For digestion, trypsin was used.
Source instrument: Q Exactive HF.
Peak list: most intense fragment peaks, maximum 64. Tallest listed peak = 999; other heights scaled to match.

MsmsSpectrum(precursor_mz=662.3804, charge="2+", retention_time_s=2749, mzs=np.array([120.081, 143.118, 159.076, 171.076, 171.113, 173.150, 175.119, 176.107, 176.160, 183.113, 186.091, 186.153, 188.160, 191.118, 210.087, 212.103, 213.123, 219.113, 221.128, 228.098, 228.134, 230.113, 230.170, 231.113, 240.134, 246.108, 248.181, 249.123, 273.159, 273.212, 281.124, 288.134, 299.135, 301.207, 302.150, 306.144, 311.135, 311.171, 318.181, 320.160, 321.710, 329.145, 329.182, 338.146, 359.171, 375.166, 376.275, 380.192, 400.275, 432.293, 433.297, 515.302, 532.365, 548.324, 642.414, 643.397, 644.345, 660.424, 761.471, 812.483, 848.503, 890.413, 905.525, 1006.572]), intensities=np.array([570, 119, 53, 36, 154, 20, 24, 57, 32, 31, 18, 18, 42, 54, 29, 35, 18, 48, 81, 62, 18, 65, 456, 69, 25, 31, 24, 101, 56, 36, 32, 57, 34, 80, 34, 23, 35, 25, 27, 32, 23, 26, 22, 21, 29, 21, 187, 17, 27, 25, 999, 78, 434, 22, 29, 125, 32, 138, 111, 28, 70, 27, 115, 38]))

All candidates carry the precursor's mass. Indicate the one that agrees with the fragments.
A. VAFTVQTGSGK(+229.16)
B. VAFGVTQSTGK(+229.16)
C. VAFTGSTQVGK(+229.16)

C (VAFTGSTQVGK(+229.16)). How many b and y ions does each candidate match? 6 for A, 5 for B and 10 for C.

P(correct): 99%
Identified fragments:
| m/z | ion |
|---|---|
| 120.081 | F immonium |
| 143.118 | a2 |
| 159.076 | internal TG |
| 171.113 | b2 |
| 191.118 | internal AF-CO |
| 212.103 | internal TQ-H2O |
| 219.113 | internal AF |
| 221.128 | internal FT-CO |
| 228.098 | internal TGS-H2O |
| 228.134 | internal QV |
| 230.113 | internal TQ |
| 230.170 | whole tag |
| 231.113 | internal FT-H2O |
| 246.108 | internal TGS |
| 249.123 | internal FT |
| 288.134 | internal FTG-H2O |
| 302.150 | internal AFT-H2O |
| 306.144 | internal FTG |
| 311.171 | internal TQV-H2O |
| 318.181 | b3 |
| 320.160 | internal AFT |
| 329.182 | internal TQV |
| 376.275 | y1 |
| 433.297 | y2 |
| 532.365 | y3 |
| 642.414 | y4-H2O |
| 643.397 | y4-NH3 |
| 660.424 | y4 |
| 761.471 | y5 |
| 848.503 | y6 |
| 905.525 | y7 |
| 1006.572 | y8 |